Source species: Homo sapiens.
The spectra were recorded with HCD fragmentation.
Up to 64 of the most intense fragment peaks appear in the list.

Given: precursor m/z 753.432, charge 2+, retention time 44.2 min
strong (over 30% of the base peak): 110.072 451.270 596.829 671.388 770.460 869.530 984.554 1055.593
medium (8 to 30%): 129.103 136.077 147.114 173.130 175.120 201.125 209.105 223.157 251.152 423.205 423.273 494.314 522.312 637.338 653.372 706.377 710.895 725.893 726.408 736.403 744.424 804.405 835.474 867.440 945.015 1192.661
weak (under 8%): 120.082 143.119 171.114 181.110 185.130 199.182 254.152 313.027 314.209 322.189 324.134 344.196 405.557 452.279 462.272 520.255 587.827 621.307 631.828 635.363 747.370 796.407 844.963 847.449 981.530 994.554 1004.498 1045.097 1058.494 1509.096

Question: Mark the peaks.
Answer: y1 +R = 175.120; y6 = 671.388; y7 +V = 770.460; y8 +V = 869.530; y9 +D = 984.554; y10 +A = 1055.593; y11 +H = 1192.661; y11(2+) = 596.829; y12(2+) +L = 653.372; b2 +SL = 201.125; b3 +L = 314.209; b4 +H = 451.270; b5 +A = 522.312; b6 +D = 637.338; b7 +V = 736.403; b8 +V = 835.474; y11-H2O(2+) = 587.827; a2 = 173.130; a4 = 423.273; a5 = 494.314; precursor-H2O(2+) = 744.424; int(HA-CO) = 181.110; int(HA) = 209.105; int(LH-CO) = 223.157; int(LH) = 251.152; int(LHA) = 322.189; int(HAD) = 324.134; int(HADV) = 423.205; Imm-H = 110.072

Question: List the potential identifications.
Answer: SLLHADVVPNATIR, probability 99%